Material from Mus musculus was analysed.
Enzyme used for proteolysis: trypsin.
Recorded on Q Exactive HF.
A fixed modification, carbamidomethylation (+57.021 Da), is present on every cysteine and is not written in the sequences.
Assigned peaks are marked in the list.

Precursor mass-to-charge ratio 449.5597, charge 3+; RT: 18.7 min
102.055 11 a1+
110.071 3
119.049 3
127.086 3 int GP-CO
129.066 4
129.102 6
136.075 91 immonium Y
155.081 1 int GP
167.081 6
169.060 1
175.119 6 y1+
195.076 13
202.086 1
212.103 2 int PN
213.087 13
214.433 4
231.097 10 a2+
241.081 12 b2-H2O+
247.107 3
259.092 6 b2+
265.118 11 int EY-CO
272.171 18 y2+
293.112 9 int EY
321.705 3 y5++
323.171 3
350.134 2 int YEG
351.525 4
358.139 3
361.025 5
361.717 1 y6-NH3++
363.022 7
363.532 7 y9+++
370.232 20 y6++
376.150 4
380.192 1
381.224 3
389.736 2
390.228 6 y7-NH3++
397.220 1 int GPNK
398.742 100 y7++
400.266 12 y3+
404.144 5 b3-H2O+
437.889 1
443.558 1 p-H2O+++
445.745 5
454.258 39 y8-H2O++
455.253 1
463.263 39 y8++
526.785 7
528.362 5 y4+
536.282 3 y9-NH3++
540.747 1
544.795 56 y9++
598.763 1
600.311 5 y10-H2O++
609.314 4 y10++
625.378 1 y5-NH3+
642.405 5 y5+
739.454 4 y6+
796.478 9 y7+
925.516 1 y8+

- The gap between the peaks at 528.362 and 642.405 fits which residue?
  That is a gap of 114.043, so it matches asparagine (N) (residue mass 114.043).

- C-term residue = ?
  Arginine (R).

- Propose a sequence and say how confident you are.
  EEYEGPNKKPR, almost certain, 99%